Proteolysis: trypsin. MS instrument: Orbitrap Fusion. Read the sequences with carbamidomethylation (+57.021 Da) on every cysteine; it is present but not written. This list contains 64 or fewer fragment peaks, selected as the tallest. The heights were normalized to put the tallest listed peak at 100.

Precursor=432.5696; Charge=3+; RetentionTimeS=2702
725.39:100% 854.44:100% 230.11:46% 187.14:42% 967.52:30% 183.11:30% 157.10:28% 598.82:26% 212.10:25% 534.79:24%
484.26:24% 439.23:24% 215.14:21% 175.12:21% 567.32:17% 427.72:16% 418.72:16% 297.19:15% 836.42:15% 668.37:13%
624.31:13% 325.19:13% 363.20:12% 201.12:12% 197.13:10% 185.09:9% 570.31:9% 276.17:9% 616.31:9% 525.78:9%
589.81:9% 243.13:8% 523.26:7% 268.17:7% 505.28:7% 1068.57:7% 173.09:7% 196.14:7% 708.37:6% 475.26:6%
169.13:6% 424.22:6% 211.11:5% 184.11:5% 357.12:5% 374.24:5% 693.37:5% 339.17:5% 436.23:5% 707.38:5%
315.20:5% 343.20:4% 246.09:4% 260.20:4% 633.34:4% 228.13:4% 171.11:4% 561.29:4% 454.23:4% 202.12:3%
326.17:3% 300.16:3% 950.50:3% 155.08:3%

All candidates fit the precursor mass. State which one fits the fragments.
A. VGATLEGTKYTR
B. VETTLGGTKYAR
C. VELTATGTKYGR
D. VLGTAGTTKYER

Answer: A (VGATLEGTKYTR).

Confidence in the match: 99%
Peak labels:
  155.08 internal-AT-H2O
  157.10 b2+
  173.09 internal-AT
  175.12 y1+
  187.14 internal-TL-CO
  197.13 internal-TL-H2O
  212.10 internal-GAT-H2O
  215.14 internal-TL
  228.13 b3+
  230.11 internal-GAT
  243.13 internal-LE
  276.17 y2+
  300.16 internal-LEG
  326.17 y5-NH3++
  343.20 internal-GATL
  363.20 y6++
  418.72 y7-H2O++
  427.72 y7++
  439.23 y3+
  475.26 y8-H2O++
  484.26 y8++
  525.78 y9-H2O++
  534.79 y9++
  561.29 b11++
  567.32 y4+
  570.31 y10++
  589.81 y11-H2O++
  598.82 y11++
  668.37 y5+
  707.38 y6-H2O+
  708.37 y6-NH3+
  725.39 y6+
  836.42 y7-H2O+
  854.44 y7+
  967.52 y8+
  1068.57 y9+